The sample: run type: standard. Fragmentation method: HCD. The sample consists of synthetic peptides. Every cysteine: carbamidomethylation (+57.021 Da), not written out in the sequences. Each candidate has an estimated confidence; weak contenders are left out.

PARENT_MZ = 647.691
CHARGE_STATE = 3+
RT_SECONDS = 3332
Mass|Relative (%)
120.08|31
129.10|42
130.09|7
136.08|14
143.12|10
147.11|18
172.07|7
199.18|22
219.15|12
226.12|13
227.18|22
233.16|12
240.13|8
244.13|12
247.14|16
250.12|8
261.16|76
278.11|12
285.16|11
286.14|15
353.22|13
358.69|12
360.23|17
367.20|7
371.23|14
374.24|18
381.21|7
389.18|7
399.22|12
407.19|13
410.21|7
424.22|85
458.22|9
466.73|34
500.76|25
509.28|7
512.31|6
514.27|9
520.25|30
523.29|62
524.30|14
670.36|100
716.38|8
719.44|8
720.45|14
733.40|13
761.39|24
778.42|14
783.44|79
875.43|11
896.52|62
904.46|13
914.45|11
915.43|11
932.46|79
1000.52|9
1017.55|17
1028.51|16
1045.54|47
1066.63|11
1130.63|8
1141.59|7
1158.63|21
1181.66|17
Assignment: FRTDQLNGLLLFVYNK
Match confidence: 0.99
Theoretical neutral mass: 1940.0520 Da
Explained intensity: 82%
Observed mass: 1940.051 Da
Peak annotations:
120.08	Imm-F
129.10	y(1)-H2O
130.09	y(1)-NH3
136.08	Imm-Y
147.11	y(1)
172.07	internal-NG
199.18	internal-LL-CO
219.15	internal-FV-CO
227.18	internal-LL
244.13	y(2)-NH3
247.14	internal-FV
250.12	internal-YN-CO
261.16	y(2)
278.11	internal-YN
285.16	internal-LNG
360.23	internal-LFV
374.24	internal-LLF
407.19	y(3)-NH3
410.21	internal-FVY
424.22	y(3)
458.22	b(8)-NH3++
466.73	b(8)++
514.27	b(9)-H2O++
520.25	b(4)
523.29	y(4)
670.36	y(5)
733.40	a(6)
761.39	b(6)
783.44	y(6)
875.43	b(7)
896.52	y(7)
904.46	a(8)
914.45	b(8)-H2O
915.43	b(8)-NH3
932.46	b(8)
1017.55	a(9)
1028.51	b(9)-NH3
1045.54	b(9)
1066.63	y(9)
1130.63	a(10)
1141.59	b(10)-NH3
1158.63	b(10)